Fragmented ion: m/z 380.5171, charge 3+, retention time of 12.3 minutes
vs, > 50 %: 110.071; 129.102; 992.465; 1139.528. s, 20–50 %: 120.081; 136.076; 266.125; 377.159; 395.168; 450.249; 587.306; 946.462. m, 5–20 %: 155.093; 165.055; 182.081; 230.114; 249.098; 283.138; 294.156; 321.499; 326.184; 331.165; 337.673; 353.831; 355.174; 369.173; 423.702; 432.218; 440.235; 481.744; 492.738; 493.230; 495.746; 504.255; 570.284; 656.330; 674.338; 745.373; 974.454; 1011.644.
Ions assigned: 110.071 imm(H), 120.081 imm(F), 249.098 b2-NH3, 266.125 b2, 294.156 y4^2, 337.673 y5^2, 377.159 b3-H2O, 395.168 b3, 423.702 b7^2, 450.249 y3, 492.738 y8-H2O^2, 493.230 y8-NH3^2, 570.284 y4-NH3, 587.306 y4, 656.330 y5-H2O, 674.338 y5, 745.373 y6, 946.462 a8, 974.454 b8, 1139.528 p
Sequence: HQEASHRQF
Certainty: 99%
Alternative assignments: -
Modified residues: none
Chemical formula: C48H70N18O15
Calculated mass: 1138.5268 Da
Protein match: Rho GTPase-activating protein 32 (ARHGAP32, A7KAX9)
Taxon: Homo sapiens
Observed mass: 1138.529 Da
Order taken from the database: H1-Q2

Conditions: The sample was prepared from Homo sapiens. Conditions of this sample: material: primary tumor tissue (colon); clinical group: colorectal adenocarcinoma; extract: HLA class I peptides (W6/32 immunoprecipitation). The spectra come from peptides that were not subjected to protease digestion. Measured on Orbitrap Ascend.